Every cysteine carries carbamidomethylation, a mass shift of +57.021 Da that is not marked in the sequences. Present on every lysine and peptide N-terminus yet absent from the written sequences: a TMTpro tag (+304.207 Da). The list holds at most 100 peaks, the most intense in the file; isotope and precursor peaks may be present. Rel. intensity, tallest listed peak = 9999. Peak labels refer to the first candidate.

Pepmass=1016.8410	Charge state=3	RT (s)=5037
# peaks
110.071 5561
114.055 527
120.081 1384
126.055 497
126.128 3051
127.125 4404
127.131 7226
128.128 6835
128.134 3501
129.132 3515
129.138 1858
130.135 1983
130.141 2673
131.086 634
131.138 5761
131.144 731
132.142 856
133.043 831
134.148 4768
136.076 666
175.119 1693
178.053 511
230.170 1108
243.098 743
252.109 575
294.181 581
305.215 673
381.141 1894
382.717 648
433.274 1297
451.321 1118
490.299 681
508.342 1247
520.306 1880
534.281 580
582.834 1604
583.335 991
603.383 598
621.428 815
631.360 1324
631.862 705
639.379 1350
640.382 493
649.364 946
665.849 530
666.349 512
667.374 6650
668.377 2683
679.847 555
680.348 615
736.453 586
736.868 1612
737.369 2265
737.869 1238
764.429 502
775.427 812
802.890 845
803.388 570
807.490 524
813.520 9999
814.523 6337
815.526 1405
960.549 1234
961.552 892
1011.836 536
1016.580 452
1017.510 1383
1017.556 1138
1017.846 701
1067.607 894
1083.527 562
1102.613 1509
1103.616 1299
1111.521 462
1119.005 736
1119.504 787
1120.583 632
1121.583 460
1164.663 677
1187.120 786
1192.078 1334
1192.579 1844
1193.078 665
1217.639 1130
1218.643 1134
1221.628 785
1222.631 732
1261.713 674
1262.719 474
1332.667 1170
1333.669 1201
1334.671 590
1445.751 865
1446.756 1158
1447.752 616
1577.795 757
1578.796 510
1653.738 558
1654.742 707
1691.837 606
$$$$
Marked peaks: 175.119 y1, 490.299 y4, 603.383 y5, 813.520 y7, 1102.613 y10, 1217.639 y11, 1332.667 y12, 1445.751 y13, 433.274 b1, 520.306 b2, 667.374 b3, 764.429 b4, 960.549 b6, 1120.583 b7, 1221.628 b8, 679.847 b9^2+, 736.868 b10^2+, 649.364 b3-H2O, 639.379 a3, 252.109 internal-HN, 294.181 internal-PPV, 110.071 imm. H, 120.081 imm. F, 133.043 imm. C(cam), 305.215 tag ion, 126.128 reporter ion, 127.125 reporter ion, 127.131 reporter ion, 128.128 reporter ion, 128.134 reporter ion, 129.132 reporter ion, 129.138 reporter ion, 130.135 reporter ion, 130.141 reporter ion, 131.138 reporter ion, 131.144 reporter ion, 132.142 reporter ion, 134.148 reporter ion, 640.382 a3 iso1, 668.377 b3 iso1, 680.348 b9^2+ iso1, 737.369 b10^2+ iso1, 737.869 b10^2+ iso2, 814.523 y7 iso1, 815.526 y7 iso2, 961.552 b6 iso1, 1103.616 y10 iso1, 1121.583 b7 iso1, 1218.643 y11 iso1, 1222.631 b8 iso1, 1333.669 y12 iso1, 1334.671 y12 iso2, 1446.756 y13 iso1, 1447.752 y13 iso2
Sequence: QSFPPVCTHNMLDDSSDPILTTIR
Probability: 0.99
Modified residues: only the fixed ones
Calculated mass: 3047.5017 Da
Precursor mass error: -0.2 ppm
Intensity explained: 76%
Backbone bonds with an ion: 17 of 23
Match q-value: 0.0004

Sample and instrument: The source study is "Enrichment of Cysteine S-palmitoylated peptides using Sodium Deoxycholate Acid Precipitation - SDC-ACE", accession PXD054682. Species listed for the study: Acyrthosiphon pisum and Mus musculus. The proteins had been digested by trypsin. Fragmentation = HCD.